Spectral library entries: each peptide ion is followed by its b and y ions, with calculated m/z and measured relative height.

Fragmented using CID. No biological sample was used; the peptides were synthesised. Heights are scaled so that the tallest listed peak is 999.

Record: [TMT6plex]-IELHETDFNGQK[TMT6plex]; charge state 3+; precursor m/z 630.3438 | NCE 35
343.254 73 b_1
361.724 264 b_4++
376.276 455 y_1
411.737 15 y_5++
426.245 441 b_5++
469.251 29 y_6++
472.297 294 b_2
476.769 411 b_6++
504.334 147 y_2
519.775 103 y_7++
534.282 999 b_7++
561.356 558 y_3
585.381 235 b_3
607.816 411 b_8++
652.825 44 y_9++
664.838 808 b_9++
675.399 470 y_4
693.349 279 b_10++
709.367 162 y_10++
722.440 176 b_4
757.378 367 b_11++
773.889 29 y_11++
822.467 367 y_5
851.482 88 b_5
937.494 147 y_6
952.530 15 b_6
1038.542 103 y_7
1067.557 44 b_7
1167.584 29 y_8
1214.625 15 b_8

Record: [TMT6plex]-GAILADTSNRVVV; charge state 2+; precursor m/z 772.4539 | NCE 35
287.192 64 b_1
358.229 161 b_2
471.313 354 b_3
472.324 97 y_4
584.397 354 b_4
586.367 97 y_5
614.846 226 b_10++
629.362 97 y_12++
655.434 548 b_5
664.380 258 b_11++
673.399 290 y_6
713.914 999 b_12++
871.509 64 b_7
889.474 97 y_8
960.511 129 y_9
1073.595 97 y_10
1186.679 32 y_11

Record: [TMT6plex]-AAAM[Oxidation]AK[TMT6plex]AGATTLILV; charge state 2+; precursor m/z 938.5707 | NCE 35
443.282 10 b_3
545.328 10 b_7++
609.357 20 b_9++
659.881 40 b_10++
661.354 10 b_5
710.405 140 b_11++
717.434 20 y_12++
752.952 40 y_13++
766.947 500 b_12++
823.489 999 b_13++
858.529 20 y_9
880.031 430 b_14++
1018.612 10 b_6
1089.649 10 b_7
1217.708 20 b_9

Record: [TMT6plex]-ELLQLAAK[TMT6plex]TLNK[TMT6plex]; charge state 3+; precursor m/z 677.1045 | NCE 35
359.213 380 b_1
376.276 280 y_1
472.297 470 b_2
490.319 559 y_2
531.358 390 y_5++
566.876 649 y_6++
585.381 529 b_3
602.395 659 y_7++
603.403 430 y_3
658.937 549 y_8++
663.431 859 b_8++
704.450 799 y_4
713.440 919 b_4
722.966 719 y_9++
770.497 599 b_10++
779.508 739 y_10++
826.524 350 b_5
827.519 799 b_11++
836.050 999 y_11++
897.561 340 b_6
968.598 170 b_7
1061.708 90 y_5
1132.745 80 y_6
1203.782 50 y_7
1316.867 20 y_8
1325.856 20 b_8
1539.987 10 b_10

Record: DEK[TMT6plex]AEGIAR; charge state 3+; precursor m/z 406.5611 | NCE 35
175.119 120 y_1
245.077 280 b_2
246.156 120 y_2
273.156 40 y_5++
301.671 679 b_3++
308.674 130 y_6++
337.190 529 b_4++
359.240 130 y_3
401.711 150 b_5++
416.262 999 y_4
430.222 150 b_6++
487.303 619 y_7++
522.282 150 b_8++
545.304 460 y_5
551.825 30 y_8++
602.335 270 b_3
616.341 150 y_6
673.372 50 b_4

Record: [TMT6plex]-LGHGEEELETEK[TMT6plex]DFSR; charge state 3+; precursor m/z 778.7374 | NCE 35
262.151 26 y_2
269.171 26 b_3++
297.682 26 b_4++
343.254 158 b_1
362.203 79 b_5++
400.276 105 b_2
409.219 723 y_3
426.724 131 b_6++
441.256 158 y_5++
491.246 355 b_7++
505.777 39 y_6++
524.246 66 y_4
537.335 158 b_3
547.788 171 b_8++
556.301 289 y_7++
594.356 92 b_4
612.309 92 b_9++
620.822 66 y_8++
662.833 66 b_10++
677.364 276 y_9++
723.399 210 b_5
727.354 79 b_11++
741.885 184 y_10++
806.407 131 y_11++
852.441 184 b_6
870.928 53 y_12++
881.504 79 y_5
899.439 197 y_13++
905.983 66 b_12++
963.496 999 b_13++
967.968 250 y_14++
981.484 263 b_7
996.479 683 y_15++
1010.547 53 y_6
1037.031 105 b_14++
1080.547 513 b_15++
1094.568 105 b_8
1111.594 92 y_7
1223.611 171 b_9
1240.637 66 y_8
1353.721 39 y_9
1453.701 79 b_11
1482.764 13 y_10
1797.870 13 y_13

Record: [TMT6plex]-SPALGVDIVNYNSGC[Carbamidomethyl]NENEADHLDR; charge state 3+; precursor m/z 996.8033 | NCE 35
290.146 20 y_2
317.202 60 b_1
328.162 10 y_5++
403.230 70 y_3
485.292 130 b_3
540.289 400 y_4
598.376 220 b_4
606.766 30 y_10++
655.398 390 b_5
686.781 50 y_11++
715.292 100 y_12++
726.353 240 y_6
754.466 220 b_6
758.808 140 y_13++
815.829 60 y_14++
855.396 140 y_7
869.493 999 b_7
897.361 160 y_15++
954.382 230 y_16++
969.438 210 y_8
982.577 240 b_8
1003.917 10 y_17++
1060.458 190 y_18++
1081.646 549 b_9
1098.481 110 y_9
1117.972 20 y_19++
1167.506 30 y_20++
1195.688 320 b_10
1212.524 130 y_10
1252.559 20 y_22++
1293.590 150 b_22++
1336.604 70 y_24++
1350.132 90 b_23++
1358.752 160 b_11
1372.555 70 y_11
1407.646 240 b_24++
1429.576 150 y_12
1472.795 90 b_12
1516.608 160 y_13
1559.827 50 b_13
1616.848 30 b_14
1630.651 120 y_14
1776.879 30 b_15
1793.714 40 y_15
1890.922 40 b_16
1907.757 70 y_16

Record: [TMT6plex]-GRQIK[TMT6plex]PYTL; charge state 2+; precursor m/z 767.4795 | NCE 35
233.150 30 y_2
287.192 20 b_1
443.293 150 b_2
493.266 70 y_4
521.350 929 b_5++
569.877 80 b_6++
571.351 110 b_3
624.387 40 y_8++
651.408 839 b_7++
684.435 200 b_4
701.932 999 b_8++
850.524 240 y_5
963.608 100 y_6
1041.693 340 b_5
1091.666 160 y_7
1247.767 20 y_8
1301.809 20 b_7

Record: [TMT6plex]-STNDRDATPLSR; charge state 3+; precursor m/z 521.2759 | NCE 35
175.119 120 y_1
236.648 30 y_4++
262.151 30 y_2
287.171 10 y_5++
317.202 40 b_1
375.235 30 y_3
380.203 20 y_7++
402.214 220 b_5++
418.250 50 b_2
458.254 999 y_8++
459.728 579 b_6++
472.288 390 y_4
495.246 80 b_7++
532.293 70 b_3
545.770 260 b_8++
572.789 40 y_10++
573.336 130 y_5
594.296 40 b_9++
623.313 50 y_11++
644.373 360 y_6
647.320 629 b_4
650.838 310 b_10++
694.354 450 b_11++
759.400 170 y_7

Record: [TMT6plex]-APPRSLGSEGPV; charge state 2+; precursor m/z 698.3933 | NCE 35
215.139 50 y_2
272.160 50 y_3
301.207 370 b_1
398.260 20 b_2
426.269 20 b_6++
454.779 30 b_7++
498.295 60 b_8++
545.257 30 y_6
548.293 400 y_11++
562.817 999 b_9++
591.327 130 b_10++
639.854 190 b_11++
651.414 50 b_4
658.341 30 y_7
745.373 10 y_8
851.530 20 b_6
901.474 70 y_9
908.552 30 b_7
995.584 20 b_8
998.527 60 y_10
1095.579 989 y_11
1124.626 70 b_9
1181.648 100 b_10

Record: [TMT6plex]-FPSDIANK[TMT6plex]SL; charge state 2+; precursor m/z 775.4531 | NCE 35
377.239 440 b_1
474.291 10 b_2
561.323 30 b_3
576.392 60 y_3
587.337 80 y_9++
666.390 230 b_8++
676.350 619 b_4
690.435 110 y_4
709.906 310 b_9++
789.434 50 b_5
860.472 50 b_6
874.556 579 y_6
974.514 40 b_7
989.583 50 y_7
1076.615 40 y_8
1173.668 999 y_9

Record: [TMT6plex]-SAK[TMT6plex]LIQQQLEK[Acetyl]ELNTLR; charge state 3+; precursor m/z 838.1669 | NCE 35
288.203 20 y_2
317.202 30 b_1
373.252 110 b_3++
388.239 30 b_2
389.251 50 y_3
429.794 280 b_4++
486.336 370 b_5++
503.294 100 y_4
550.366 539 b_6++
579.330 10 y_9++
614.395 350 b_7++
616.378 280 y_5
678.424 999 b_8++
707.388 10 y_11++
734.966 490 b_9++
745.420 330 y_6
799.488 599 b_10++
827.960 30 y_13++
858.581 110 b_4
884.540 380 b_11++
915.526 400 y_7
949.062 669 b_12++
971.665 200 b_5
1005.604 200 b_13++
1044.568 470 y_8
1062.625 220 b_14++
1098.649 140 y_16++
1099.724 160 b_6
1113.149 70 b_15++
1157.652 350 y_9
1169.691 300 b_16++
1227.782 60 b_7
1285.711 140 y_10
1355.841 30 b_8
1413.770 110 y_11
1468.925 30 b_9
1541.828 120 y_12
1597.968 30 b_10
1654.912 30 y_13
1767.996 20 y_14